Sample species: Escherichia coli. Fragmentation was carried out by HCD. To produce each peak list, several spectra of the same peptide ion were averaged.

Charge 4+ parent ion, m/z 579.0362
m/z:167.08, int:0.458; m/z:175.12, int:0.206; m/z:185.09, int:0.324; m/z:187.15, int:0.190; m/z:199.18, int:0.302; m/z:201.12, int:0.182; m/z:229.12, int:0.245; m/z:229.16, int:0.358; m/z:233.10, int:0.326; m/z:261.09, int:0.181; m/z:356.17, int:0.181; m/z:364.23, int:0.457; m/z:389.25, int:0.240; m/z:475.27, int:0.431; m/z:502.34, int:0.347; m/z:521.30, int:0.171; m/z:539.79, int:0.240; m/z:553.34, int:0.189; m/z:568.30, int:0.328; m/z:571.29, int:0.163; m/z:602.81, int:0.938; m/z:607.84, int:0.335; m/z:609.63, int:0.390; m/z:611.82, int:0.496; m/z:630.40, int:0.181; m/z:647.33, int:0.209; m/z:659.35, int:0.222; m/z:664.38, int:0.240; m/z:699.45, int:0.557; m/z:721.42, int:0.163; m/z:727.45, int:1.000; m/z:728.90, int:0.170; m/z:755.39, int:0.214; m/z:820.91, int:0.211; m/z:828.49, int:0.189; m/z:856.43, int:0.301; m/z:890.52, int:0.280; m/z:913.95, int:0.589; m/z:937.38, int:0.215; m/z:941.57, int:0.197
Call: EMLLDAMENPEKYPQLTIR and a sodium ion in place of a proton (+21.982 Da), position not fixed by the fragments (0.99)
Taxon: Escherichia coli
Peak assignments:
ion	m/z
y1	175.12
int(LD-CO)	201.12
int(LD)	229.12
a2	233.10
b2	261.09
b3-H2O	356.17
y6(2+)	364.23
y3	389.25
y4	502.34
int(PQLTI)	553.34
y14(3+)	571.29
y15(3+)	609.63
y5	630.40
y16(3+)	647.33
y6	727.45
y12(2+)	755.39
y13(2+)	820.91
y14(2+)	856.43
y7	890.52
y15(2+)	913.95
b8-H2O	937.38